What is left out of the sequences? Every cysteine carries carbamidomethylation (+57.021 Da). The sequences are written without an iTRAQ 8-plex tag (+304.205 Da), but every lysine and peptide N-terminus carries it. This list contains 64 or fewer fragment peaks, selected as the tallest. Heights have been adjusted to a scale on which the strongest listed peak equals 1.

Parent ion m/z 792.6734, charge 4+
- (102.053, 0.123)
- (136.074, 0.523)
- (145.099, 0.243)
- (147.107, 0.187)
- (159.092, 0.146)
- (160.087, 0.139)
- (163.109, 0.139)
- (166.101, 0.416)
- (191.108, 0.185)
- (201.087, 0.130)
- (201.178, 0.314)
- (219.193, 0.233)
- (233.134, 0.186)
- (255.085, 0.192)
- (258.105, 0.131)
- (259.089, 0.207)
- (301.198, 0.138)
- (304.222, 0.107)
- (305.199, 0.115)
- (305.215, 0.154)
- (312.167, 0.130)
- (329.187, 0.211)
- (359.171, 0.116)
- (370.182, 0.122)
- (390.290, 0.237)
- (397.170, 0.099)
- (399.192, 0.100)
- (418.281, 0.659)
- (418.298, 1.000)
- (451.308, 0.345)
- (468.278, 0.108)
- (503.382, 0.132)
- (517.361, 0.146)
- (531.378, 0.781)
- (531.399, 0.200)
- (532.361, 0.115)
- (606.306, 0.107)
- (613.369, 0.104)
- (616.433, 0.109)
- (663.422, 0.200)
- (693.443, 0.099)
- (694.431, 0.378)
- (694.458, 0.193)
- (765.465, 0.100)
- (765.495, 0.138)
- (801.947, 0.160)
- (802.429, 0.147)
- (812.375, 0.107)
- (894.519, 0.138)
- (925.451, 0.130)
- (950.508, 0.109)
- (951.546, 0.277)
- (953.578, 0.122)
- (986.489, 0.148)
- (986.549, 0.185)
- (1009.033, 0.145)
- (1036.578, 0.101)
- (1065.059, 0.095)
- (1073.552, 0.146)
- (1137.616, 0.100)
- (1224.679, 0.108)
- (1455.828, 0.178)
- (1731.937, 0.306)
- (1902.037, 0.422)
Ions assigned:
329.187	y3 +GPR
1455.828	y12
801.947	y13^2 +F
1731.937	y14 +E
1902.037	y16 +GL
1009.033	y17^2 +N[+0.9840]
1073.552	y18^2 +E
418.298	b1 +L
531.378	b2 +I
694.431	b3 +Y
765.495	b4 +A
894.519	b5 +E
951.546	b6 +G
312.167	y3-17
1224.679	y10-17
1065.059	y18-17^2
503.382	a2
201.087	int. AE
359.171	int. PFN
136.074	Imm-Y
159.092	Imm-W
305.215	tag ion
Shortlist:
1. LIYAEGAEN[+0.9840]GLEFTIVRPFNWIGPR | good
Mods: deamidation on N9 | Calculated monoisotopic mass: 3166.6758 Da | Mass error: -3.6 ppm | Backbone bonds with an ion: 13 of 24 | Order not fixed by the main ion series: G10-L11, T14-I22, G23-R25

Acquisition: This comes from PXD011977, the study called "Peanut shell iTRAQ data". The sample was sourced from Arachis hypogaea. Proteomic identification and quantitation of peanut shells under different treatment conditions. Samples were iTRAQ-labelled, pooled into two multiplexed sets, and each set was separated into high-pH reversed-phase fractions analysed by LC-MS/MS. Sample details: run type: fraction series; material: shell; extract: high-pH reversed-phase peptide fraction; itraq channels: mixed treatment conditions. Protein cleavage by trypsin. The data come from TripleTOF 5600.